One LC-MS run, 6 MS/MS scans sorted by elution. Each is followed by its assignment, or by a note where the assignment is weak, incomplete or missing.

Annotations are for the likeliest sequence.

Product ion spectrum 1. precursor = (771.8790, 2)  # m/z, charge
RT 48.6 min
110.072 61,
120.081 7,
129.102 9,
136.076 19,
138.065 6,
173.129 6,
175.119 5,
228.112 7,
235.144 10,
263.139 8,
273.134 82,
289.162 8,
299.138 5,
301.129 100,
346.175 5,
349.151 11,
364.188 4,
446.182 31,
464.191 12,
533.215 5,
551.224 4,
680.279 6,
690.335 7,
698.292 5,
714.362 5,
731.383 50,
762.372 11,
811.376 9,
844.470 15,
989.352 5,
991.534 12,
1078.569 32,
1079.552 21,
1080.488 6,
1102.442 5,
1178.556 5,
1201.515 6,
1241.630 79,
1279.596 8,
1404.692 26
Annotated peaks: {"110.072": "immonium H", "120.081": "immonium F", "136.076": "immonium Y", "175.119": "y1", "273.134": "a2", "301.129": "b2", "446.182": "b3-H2O", "464.191": "b3", "533.215": "b4-H2O", "551.224": "b4", "680.279": "b5-H2O", "698.292": "b5", "714.362": "y7-NH3", "731.383": "y7", "762.372": "precursor-H2O^2+", "811.376": "b6", "844.470": "y8", "991.534": "y9", "1078.569": "y10", "1241.630": "y11", "1404.692": "y12"}
Putative peptide: HYYSFIPFSAGPR isolated at M+1, probability 99%
Modifications: none | Molecular formula: C75H100N18O18 | Calculated monoisotopic mass: 1540.7463 Da | Bond coverage: 7 of 12 | From protein: Cytochrome P450 (PSYICH_LOCUS5171, A0A9P0CLY5) | Taxon: Psylliodes chrysocephalus

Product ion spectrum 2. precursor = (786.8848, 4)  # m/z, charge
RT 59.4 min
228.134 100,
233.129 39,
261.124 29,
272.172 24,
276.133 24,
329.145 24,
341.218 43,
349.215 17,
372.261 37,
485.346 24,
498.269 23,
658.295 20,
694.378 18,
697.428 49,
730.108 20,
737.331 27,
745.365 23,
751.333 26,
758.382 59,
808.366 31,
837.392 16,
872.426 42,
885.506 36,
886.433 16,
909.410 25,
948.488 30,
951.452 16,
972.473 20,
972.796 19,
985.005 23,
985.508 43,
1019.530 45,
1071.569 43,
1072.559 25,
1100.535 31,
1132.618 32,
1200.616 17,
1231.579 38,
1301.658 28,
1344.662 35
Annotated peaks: {"228.134": "b2", "349.215": "y6^2+", "372.261": "y3", "485.346": "y4", "697.428": "y6", "885.506": "y8", "972.473": "y25^3+", "1071.569": "y10", "1200.616": "y11", "1301.658": "y12"}
Putative peptide: INPYMSSPC[+57.0215]HIELWLTEGESTPDLPKK isolated at M+2, probability 80%; or IN[+0.9840]PYMSSPC[+57.0215]HIELWLTEGESTPDLPKK isolated at M+1, probability 5%
The 1 Da shift has two readings: isotope or deamidation.
From protein: Large ribosomal subunit protein uL22 (PSYICH_LOCUS4508, A0A9P0G846) | Taxon: Psylliodes chrysocephalus

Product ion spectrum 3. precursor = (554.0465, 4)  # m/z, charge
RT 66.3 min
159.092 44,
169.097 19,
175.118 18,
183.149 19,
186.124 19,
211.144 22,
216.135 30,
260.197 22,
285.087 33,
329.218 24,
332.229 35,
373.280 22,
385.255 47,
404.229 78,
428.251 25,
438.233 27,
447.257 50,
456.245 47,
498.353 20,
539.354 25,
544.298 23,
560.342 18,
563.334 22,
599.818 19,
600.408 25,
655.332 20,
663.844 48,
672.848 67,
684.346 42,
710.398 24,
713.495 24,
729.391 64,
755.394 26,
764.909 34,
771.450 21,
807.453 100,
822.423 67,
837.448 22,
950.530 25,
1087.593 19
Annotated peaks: {"169.097": "b2", "186.124": "int GK", "332.229": "y3", "428.251": "a5", "438.233": "b5-H2O", "447.257": "y4", "456.245": "b5", "544.298": "y9^2+", "560.342": "y5", "599.818": "y10-NH3^2+", "663.844": "y11-H2O^2+", "672.848": "y11^2+", "729.391": "y12^2+", "755.394": "b8", "764.909": "y13^2+", "822.423": "y14^2+", "837.448": "y7", "950.530": "y8", "1087.593": "y9"}
Putative peptide: APSSLLDALEQHLNYLDGKK isolated at M+1, probability 99%
Modifications: none | Molecular formula: C98H158N26O32 | Calculated monoisotopic mass: 2211.1535 Da | Bond coverage: 12 of 19 | From protein: ENTH domain-containing protein (PSYICH_LOCUS10321, A0A9P0D4A2) | Taxon: Psylliodes chrysocephalus

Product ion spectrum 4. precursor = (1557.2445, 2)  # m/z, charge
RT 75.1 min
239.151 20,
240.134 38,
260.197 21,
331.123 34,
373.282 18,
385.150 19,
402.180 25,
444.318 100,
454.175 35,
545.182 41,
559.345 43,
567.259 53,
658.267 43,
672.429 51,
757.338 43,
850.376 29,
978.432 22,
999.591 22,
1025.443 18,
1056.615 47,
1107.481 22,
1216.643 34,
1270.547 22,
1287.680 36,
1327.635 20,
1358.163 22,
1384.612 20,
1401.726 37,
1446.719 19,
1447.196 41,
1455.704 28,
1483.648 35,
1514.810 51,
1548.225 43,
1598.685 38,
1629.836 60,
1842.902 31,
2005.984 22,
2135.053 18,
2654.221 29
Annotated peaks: {"260.197": "y2", "331.123": "b3", "373.282": "y3", "444.318": "y4", "559.345": "y5", "672.429": "y6", "850.376": "b7", "978.432": "b8", "999.591": "y9", "1056.615": "y10", "1107.481": "b9", "1216.643": "y11", "1270.547": "b10", "1287.680": "y12", "1327.635": "y23^2+", "1401.726": "y13", "1446.719": "y25-H2O^2+", "1447.196": "y25-NH3^2+", "1455.704": "y25^2+", "1483.648": "b12", "1514.810": "y14", "1548.225": "precursor-NH3^2+", "1598.685": "b13", "1629.836": "y15", "2135.053": "y19"}
Putative peptide: SDQKPYMQEYNVDLNAC[+57.0215]GPMVLDALIK isolated at M+1, probability 99%
Modifications: carbamidomethylation on C17 | Molecular formula: C135H214N34O44S3 | Calculated monoisotopic mass: 3111.4715 Da | Bond coverage: 19 of 26 | From protein: Succinate dehydrogenase [ubiquinone] iron-sulfur subunit, mitochondrial (PSYICH_LOCUS3738, A0A9P0CM05) | Taxon: Psylliodes chrysocephalus

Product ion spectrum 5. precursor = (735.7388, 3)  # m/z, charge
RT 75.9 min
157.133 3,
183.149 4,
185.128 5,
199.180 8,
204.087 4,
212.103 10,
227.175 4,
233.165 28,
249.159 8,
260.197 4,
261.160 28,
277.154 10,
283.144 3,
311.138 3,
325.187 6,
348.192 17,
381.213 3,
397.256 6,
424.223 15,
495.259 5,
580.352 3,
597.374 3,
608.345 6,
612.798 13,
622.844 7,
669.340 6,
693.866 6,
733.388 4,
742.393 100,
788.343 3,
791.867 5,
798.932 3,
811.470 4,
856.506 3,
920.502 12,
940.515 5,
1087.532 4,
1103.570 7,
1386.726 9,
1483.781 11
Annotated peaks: {"157.133": "int LA-CO", "185.128": "int LA", "233.165": "a2", "249.159": "int YL-CO", "260.197": "y2", "261.160": "b2", "277.154": "int YL", "283.144": "int FY-CO", "311.138": "int FY", "348.192": "int YLA", "381.213": "int PPSV", "397.256": "y3", "424.223": "b3", "495.259": "int FYLA", "580.352": "a5", "597.374": "y5", "608.345": "b5", "693.866": "y12^2+", "733.388": "y13-H2O^2+", "742.393": "y13^2+", "798.932": "y14^2+", "811.470": "y7", "940.515": "y8", "1103.570": "y9", "1386.726": "y12", "1483.781": "y13"}
Putative peptide: LFYLALPPSVYEDVTVHIK isolated at M+1, probability 99%
Modifications: none | Molecular formula: C107H162N22O28 | Calculated monoisotopic mass: 2203.1929 Da | Bond coverage: 11 of 18 | From protein: Glucose-6-phosphate 1-dehydrogenase (PSYICH_LOCUS4146, A0A9P0CN54) | Taxon: Psylliodes chrysocephalus

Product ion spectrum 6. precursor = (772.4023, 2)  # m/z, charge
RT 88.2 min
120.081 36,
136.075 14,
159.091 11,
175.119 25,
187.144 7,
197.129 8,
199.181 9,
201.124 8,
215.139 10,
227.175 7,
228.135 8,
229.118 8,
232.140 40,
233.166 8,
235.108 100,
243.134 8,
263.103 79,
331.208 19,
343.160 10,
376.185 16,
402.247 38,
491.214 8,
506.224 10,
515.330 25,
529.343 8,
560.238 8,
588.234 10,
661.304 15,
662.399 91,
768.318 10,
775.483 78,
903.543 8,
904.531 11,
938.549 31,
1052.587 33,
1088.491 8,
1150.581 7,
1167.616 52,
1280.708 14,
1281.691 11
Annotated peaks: {"120.081": "immonium F", "136.075": "immonium Y", "175.119": "y1", "201.124": "int LD-CO", "228.135": "int AVG", "229.118": "int LD", "232.140": "y2", "235.108": "a2", "263.103": "b2", "331.208": "y3", "343.160": "int LDN", "376.185": "b3", "402.247": "y4", "491.214": "b4", "506.224": "int LDNY", "515.330": "y5", "588.234": "b5-NH3", "662.399": "y6", "768.318": "b6", "775.483": "y7", "938.549": "y8", "1052.587": "y9", "1150.581": "y10-NH3", "1167.616": "y10", "1280.708": "y11"}
Putative peptide: DFLDNYIFLAVGR isolated at M+1, probability 99%
Modifications: none | Molecular formula: C73H107N17O20 | Calculated monoisotopic mass: 1541.7878 Da | Bond coverage: 11 of 12 | From protein: RNA helicase (PSYICH_LOCUS380, A0A9P0CH53) | Taxon: Psylliodes chrysocephalus

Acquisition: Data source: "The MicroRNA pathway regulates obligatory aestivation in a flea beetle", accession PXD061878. The sample originates from Psylliodes chrysocephalus. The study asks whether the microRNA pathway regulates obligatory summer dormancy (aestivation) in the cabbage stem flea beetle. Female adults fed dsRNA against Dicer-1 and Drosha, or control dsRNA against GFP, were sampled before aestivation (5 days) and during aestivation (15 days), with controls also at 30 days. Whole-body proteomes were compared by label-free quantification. The sample: material: whole body, adult females (pool of 4). Protein digestion was performed with trypsin. Spectra from Q Exactive, fragmentation method HCD.